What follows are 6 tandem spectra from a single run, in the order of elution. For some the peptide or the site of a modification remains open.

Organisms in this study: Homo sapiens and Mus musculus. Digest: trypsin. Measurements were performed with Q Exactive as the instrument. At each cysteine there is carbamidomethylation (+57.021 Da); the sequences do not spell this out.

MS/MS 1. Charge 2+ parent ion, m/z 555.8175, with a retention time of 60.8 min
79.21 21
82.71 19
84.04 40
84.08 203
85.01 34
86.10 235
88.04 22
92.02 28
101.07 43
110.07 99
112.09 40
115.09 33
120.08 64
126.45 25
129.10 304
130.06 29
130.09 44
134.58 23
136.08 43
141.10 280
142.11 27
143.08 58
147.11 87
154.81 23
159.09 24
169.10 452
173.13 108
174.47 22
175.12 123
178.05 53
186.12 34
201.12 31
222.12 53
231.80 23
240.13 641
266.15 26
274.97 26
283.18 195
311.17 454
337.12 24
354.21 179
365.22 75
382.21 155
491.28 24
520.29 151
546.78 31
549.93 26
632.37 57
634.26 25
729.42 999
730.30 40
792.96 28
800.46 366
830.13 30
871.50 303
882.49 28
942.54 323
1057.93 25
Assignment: APAAAPSSLAVR (0.99)
Molecular formula: C48H83N15O15
Calculated monoisotopic mass: 1109.6193 Da
Matched intensity: 76%
Backbone bonds with an ion: 7 of 11
Precursor neutral mass: 1109.620 Da
Residues the ladder does not order: S7-V11
Marked peaks: 729.42 is y7, 240.13 is b3, 311.17 is b4, 169.10 is b2, 800.46 is y8, 942.54 is y10, 871.50 is y9, 141.10 is a2, 86.10 is imm L/I, 283.18 is a4, 354.21 is a5, 382.21 is b5, 520.29 is y11++, 175.12 is y1, 173.13 is SL-CO internal, 365.22 is y7++, 143.08 is AA internal, 632.37 is y6, 222.12 is b3-H2O, 112.09 is imm R-NH3, 115.09 is AA-CO internal, 201.12 is SL internal

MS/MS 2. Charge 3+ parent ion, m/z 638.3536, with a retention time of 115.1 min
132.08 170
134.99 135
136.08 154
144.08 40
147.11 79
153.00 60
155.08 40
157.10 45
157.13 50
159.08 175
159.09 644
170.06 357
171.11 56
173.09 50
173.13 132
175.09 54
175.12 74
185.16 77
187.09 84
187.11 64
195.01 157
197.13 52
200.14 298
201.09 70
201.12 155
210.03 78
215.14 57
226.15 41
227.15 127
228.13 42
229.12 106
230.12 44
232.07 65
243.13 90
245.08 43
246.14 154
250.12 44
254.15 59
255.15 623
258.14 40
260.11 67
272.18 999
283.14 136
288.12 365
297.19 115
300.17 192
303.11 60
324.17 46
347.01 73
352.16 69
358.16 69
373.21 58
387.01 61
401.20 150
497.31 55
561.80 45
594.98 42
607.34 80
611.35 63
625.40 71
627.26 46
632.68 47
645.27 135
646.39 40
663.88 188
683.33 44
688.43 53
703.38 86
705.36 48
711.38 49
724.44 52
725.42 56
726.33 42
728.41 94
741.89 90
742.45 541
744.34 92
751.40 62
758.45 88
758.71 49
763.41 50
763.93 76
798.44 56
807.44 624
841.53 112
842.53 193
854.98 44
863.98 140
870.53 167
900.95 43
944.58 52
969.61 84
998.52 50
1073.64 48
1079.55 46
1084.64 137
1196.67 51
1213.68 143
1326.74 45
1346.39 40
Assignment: WLSAEIEDVKPAKTVNI (0.99)
Molecular formula: C87H141N21O27
Calculated monoisotopic mass: 1912.0306 Da
Matched intensity: 47%
Backbone bonds with an ion: 11 of 16
Precursor neutral mass: 1912.039 Da
Residues the ladder does not order: P11-V15, N16-I17
Marked peaks: 272.18 is a2, 159.09 is imm W, 807.44 is y15++, 742.45 is y7, 288.12 is SAE internal, 300.17 is b2, 663.88 is y12++, 870.53 is y8, 246.14 is y2, 401.20 is LSAE internal, 1213.68 is y11, 863.98 is y16++, 1084.64 is y10, 297.19 is KPA internal, 229.12 is y2-NH3, 728.41 is y13++, 969.61 is y9, 607.34 is y11++, 763.93 is y14++, 358.16 is IED internal, 611.35 is PAKTVN internal, 798.44 is y15-H2O++, 725.42 is y7-NH3, 497.31 is PAKTV internal, 724.44 is y7-H2O, 1196.67 is y11-NH3, 632.68 is precursor-NH3+++, 1326.74 is y12, 854.98 is y16-H2O++, 228.13 is y2-H2O

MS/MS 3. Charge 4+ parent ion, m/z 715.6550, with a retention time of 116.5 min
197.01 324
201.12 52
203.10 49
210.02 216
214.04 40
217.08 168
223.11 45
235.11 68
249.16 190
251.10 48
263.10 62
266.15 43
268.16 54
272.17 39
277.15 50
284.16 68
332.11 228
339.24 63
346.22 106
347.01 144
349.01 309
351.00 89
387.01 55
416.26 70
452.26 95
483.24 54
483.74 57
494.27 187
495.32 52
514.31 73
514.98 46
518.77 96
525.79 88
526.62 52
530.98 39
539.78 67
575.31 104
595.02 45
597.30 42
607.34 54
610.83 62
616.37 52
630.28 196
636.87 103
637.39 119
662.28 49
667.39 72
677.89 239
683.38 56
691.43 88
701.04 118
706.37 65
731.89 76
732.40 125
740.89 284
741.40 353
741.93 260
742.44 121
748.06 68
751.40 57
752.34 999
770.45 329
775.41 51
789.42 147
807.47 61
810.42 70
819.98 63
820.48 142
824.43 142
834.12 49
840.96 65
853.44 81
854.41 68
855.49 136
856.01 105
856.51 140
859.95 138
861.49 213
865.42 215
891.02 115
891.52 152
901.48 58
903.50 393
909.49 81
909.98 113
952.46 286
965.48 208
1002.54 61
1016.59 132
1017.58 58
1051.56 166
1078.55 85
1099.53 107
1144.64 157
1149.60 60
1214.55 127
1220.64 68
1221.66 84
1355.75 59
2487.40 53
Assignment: LGREKPAYYALEGSVAIAGAVIRWLR (0.60)
Precursor neutral mass: 2858.591 Da
Marked peaks: 891.52 is y17++, 856.51 is y16++ isotope, 909.98 is b17++, 856.01 is y16++, 575.31 is b10++, 1078.55 is b9, 853.44 is b16++, 284.16 is b5-NH3++, 539.78 is b9++, 706.37 is b21+++, 1149.60 is b10, 901.48 is b17-NH3++

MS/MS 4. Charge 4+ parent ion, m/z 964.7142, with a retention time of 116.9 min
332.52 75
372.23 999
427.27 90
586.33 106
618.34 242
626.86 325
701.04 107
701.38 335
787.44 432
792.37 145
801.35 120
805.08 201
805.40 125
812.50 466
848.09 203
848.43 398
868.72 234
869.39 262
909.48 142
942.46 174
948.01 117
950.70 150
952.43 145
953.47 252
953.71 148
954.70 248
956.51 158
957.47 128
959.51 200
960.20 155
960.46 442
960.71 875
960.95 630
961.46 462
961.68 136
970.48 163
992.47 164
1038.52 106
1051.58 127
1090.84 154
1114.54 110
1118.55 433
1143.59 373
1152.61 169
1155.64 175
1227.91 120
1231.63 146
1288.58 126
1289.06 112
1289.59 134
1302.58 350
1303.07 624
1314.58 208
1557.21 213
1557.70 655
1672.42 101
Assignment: ATSLGRPEEEEDELAHRCSSFMAPPVTDLGELRR (0.90)
Molecular formula: C161H259N49O57S2
Calculated monoisotopic mass: 3854.8316 Da
Matched intensity: 51%
Backbone bonds with an ion: 10 of 33
Precursor neutral mass: 3854.828 Da
Residues the ladder does not order: A1-R6, P7-D12, L14-R17, C18-F21, M22-A23, P25-V26, T27-D28, L29-R33
Marked peaks: 372.23 is y6++, 960.71 is precursor-NH3++++ isotope, 1557.70 is b28++ isotope, 960.95 is b17++, 960.46 is precursor-NH3++++, 848.43 is y22+++ isotope, 1302.58 is b23++, 626.86 is y11++, 618.34 is y11-NH3++, 868.72 is b23+++, 1557.21 is b28++, 1314.58 is b12, 848.09 is y22+++, 805.08 is y21+++, 959.51 is y8, 1155.64 is y10, 960.20 is precursor-H2O++++, 1090.84 is y28+++, 952.43 is b17-NH3++, 801.35 is b21+++, 1227.91 is b33+++, 586.33 is b6, 427.27 is y3-NH3

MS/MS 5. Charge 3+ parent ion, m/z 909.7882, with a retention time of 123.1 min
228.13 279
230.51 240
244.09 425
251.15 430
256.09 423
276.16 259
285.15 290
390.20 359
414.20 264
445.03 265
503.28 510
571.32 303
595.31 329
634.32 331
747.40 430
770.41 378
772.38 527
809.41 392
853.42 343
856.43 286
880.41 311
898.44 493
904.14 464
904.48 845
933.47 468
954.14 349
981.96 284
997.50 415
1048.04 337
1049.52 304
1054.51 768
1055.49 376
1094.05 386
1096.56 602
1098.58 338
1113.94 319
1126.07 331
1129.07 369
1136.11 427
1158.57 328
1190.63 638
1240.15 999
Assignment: AVNEQGKEVTEFGNKYWLMLNEK (0.90)
Molecular formula: C122H187N31O38S
Calculated monoisotopic mass: 2726.3374 Da
Matched intensity: 24%
Backbone bonds with an ion: 10 of 22
Precursor neutral mass: 2726.343 Da
Residues the ladder does not order: A1-N3, Q5-E8, V9-K15, E22-K23
Marked peaks: 1096.56 is y8, 503.28 is y4, 933.47 is y7, 747.40 is y6, 390.20 is y3, 634.32 is y5, 285.15 is b3, 856.43 is b8, 981.96 is b17-H2O++, 414.20 is b4, 276.16 is y2

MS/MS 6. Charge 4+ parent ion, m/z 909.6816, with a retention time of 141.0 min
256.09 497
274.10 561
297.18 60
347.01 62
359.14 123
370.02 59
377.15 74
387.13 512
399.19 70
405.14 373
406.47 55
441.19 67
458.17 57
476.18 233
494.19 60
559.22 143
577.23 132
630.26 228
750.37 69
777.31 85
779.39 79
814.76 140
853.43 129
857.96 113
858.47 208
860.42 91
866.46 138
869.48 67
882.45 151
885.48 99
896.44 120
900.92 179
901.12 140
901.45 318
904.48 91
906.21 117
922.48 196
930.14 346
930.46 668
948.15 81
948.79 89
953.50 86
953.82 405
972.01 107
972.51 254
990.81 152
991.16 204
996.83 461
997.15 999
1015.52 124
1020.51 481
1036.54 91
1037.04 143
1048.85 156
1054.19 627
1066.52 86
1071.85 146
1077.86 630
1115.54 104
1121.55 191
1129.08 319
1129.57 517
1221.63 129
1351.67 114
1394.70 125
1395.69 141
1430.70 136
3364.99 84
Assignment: (+42.01)-SGSMATAEASGSDGKGQEVETSVTYYRLEEVAKR (0.90)
Molecular formula: C151H243N43O59S
Calculated monoisotopic mass: 3634.7057 Da
Matched intensity: 73%
Backbone bonds with an ion: 14 of 33
Precursor neutral mass: 3634.697 Da
Residues the ladder does not order: S1-S3, G11-D13, G14-K15, G16-Q17, T21-R34
Marked peaks: 997.15 is y27+++ isotope, 930.46 is y25+++ isotope, 1077.86 is y30+++, 1054.19 is y29+++, 274.10 is b3, 1129.57 is y19++ isotope, 387.13 is b4-H2O, 256.09 is b3-H2O, 1020.51 is y28+++, 996.83 is y27+++, 953.82 is y26+++, 405.14 is b4, 930.14 is y25+++, 1129.08 is y19++, 901.45 is y24+++ isotope, 476.18 is b5, 630.26 is b7-H2O, 858.47 is y14++ isotope, 922.48 is y15++, 1121.55 is y31+++, 1037.04 is y17++ isotope, 559.22 is b6-H2O, 814.76 is y21+++, 901.12 is y24+++, 577.23 is b6, 1221.63 is y21++, 1394.70 is y25++, 857.96 is y14++, 972.01 is y16++, 1036.54 is y17++, 777.31 is b8, 377.15 is a4, 458.17 is b5-H2O